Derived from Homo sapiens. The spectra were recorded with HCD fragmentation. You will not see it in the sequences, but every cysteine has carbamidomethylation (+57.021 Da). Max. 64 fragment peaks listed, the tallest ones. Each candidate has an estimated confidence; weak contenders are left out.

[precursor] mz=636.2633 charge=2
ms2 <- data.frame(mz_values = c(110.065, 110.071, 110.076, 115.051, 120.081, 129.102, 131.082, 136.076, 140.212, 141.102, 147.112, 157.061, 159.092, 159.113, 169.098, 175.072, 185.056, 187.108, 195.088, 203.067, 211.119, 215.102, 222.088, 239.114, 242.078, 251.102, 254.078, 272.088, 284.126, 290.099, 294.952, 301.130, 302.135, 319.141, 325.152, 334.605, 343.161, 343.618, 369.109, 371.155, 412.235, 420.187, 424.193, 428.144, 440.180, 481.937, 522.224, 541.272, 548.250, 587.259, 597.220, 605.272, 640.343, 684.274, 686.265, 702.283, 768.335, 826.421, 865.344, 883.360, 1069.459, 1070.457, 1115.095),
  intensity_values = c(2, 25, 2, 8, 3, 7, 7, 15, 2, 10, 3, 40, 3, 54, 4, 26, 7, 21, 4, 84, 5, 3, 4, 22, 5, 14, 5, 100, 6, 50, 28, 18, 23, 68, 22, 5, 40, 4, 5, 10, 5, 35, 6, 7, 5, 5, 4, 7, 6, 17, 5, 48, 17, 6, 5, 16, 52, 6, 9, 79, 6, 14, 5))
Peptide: SDSVDYGQTHY (near certain)
Modified residues: none | Elemental formula: C54H74N14O22 | Monoisotopic mass: 1270.5102 Da | Mass error: +1.4 ppm | Share of listed intensity explained: 71% | Measured neutral mass: 1270.512 Da | Residues the ladder does not order: S1-D2, H10-Y11
Fragment assignments: imm H = 110.071 | imm Y = 136.076 | int(SV-CO) = 159.113 | int(SV-H2O) = 169.098 | a2 = 175.072 | b2-H2O = 185.056 | int(SV) = 187.108 | b2 = 203.067 | int(TH-CO) = 211.119 | int(VD) = 215.102 | int(TH) = 239.114 | b3-H2O = 272.088 | int(DSV-H2O) = 284.126 | b3 = 290.099 | y2-H2O = 301.130 | int(DSV) = 302.135 | y2 = 319.141 | b4-H2O = 371.155 | y3 = 420.187 | int(GQTH) = 424.193 | y4 = 548.250 | y5-H2O = 587.259 | y5 = 605.272 | y6 = 768.335 | y7-H2O = 865.344 | y7 = 883.360 | y9 = 1069.459